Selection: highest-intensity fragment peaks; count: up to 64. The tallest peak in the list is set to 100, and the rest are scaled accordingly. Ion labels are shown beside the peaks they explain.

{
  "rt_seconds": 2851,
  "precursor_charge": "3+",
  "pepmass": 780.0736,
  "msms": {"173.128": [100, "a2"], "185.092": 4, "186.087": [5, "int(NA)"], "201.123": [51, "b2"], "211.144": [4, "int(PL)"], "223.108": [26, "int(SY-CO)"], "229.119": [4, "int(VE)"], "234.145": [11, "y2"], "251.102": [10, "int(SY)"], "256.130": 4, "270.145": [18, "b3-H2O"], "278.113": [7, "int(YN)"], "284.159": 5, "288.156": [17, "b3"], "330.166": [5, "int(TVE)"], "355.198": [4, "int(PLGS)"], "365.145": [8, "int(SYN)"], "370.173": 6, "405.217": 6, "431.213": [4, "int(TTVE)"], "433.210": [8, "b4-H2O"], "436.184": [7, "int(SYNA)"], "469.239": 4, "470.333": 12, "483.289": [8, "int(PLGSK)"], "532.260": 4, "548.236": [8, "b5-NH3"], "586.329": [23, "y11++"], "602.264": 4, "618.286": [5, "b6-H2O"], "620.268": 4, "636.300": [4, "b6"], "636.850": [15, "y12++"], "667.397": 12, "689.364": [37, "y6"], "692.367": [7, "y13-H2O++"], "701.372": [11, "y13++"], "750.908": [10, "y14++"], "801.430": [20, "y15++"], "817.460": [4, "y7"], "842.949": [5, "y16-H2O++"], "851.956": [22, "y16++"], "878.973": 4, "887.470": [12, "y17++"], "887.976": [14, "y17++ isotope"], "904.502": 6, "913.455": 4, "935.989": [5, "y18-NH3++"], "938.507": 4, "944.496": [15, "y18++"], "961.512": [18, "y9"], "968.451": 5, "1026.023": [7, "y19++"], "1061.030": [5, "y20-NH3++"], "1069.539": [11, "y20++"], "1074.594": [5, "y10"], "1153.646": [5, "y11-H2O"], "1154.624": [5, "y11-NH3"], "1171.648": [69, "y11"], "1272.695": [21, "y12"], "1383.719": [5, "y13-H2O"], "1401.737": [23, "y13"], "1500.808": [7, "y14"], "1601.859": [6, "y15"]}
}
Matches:
  SLSYNATTVETPLGSKPMNLSK - 99%
Modifications: none
Formula: C101H168N26O35S
Mass error: +4.4 ppm
Matched intensity: 89%
Bonds covered: 15 of 21
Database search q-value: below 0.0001

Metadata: The biological material was derived from Maribacter sp. MAR_2009_72. Conditions of this sample: strain: MAR_2009_72 (DSM 29384); material: cells; medium: HaHa_100V with 0.3 g/L casamino acids; treatment: galactose; dose: 2 g/L; time: harvest at OD600 0.25. The proteins underwent trypsin digestion. Fragmentation was carried out by HCD, with Q Exactive HF as the instrument.